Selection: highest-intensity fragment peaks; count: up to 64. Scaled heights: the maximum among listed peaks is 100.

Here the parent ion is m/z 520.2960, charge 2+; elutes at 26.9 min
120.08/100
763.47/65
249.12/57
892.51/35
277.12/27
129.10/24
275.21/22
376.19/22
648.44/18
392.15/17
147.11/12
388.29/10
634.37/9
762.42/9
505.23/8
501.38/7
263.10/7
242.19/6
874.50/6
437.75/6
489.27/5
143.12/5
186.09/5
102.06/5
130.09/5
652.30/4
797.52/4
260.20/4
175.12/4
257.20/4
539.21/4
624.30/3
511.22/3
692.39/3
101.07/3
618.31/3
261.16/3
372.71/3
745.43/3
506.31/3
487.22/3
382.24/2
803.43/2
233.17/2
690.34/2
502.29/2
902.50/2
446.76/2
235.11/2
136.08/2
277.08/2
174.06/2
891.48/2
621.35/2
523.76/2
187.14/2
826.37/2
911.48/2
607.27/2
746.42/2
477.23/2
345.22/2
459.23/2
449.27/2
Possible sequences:
  FEDFLIKK: firm
Precursor error: +2.4 ppm
Intensity explained: 84%
Bonds covered: 7 of 7
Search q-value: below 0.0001
Order taken from the database: none
Fragment annotation:
147.11 → y1
275.21 → y2
388.29 → y3
501.38 → y4
648.44 → y5
763.47 → y6
382.24 → y6^2
892.51 → y7
446.76 → y7^2
277.12 → b2
392.15 → b3
539.21 → b4
652.30 → b5
129.10 → y1-H2O
130.09 → y1-NH3
257.20 → y2-H2O
874.50 → y7-H2O
437.75 → y7-H2O^2
249.12 → a2
511.22 → a4
624.30 → a5
233.17 → int. FL-CO
235.11 → int. DF-CO
242.19 → int. IK
261.16 → int. FL
263.10 → int. DF
376.19 → int. DFL
489.27 → int. DFLI
505.23 → int. EDFL
102.06 → immonium E
120.08 → immonium F

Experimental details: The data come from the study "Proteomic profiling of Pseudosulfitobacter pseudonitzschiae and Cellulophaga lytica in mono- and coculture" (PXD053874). The study covers Cellulophaga lytica and Pseudosulfitobacter pseudonitzschiae. Conditions of this sample: material: cells from agar colonies; medium: RMAR agar (1.2% agar). Digestion enzyme: trypsin. Note that the data were acquired on Orbitrap Exploris 480 with HCD fragmentation.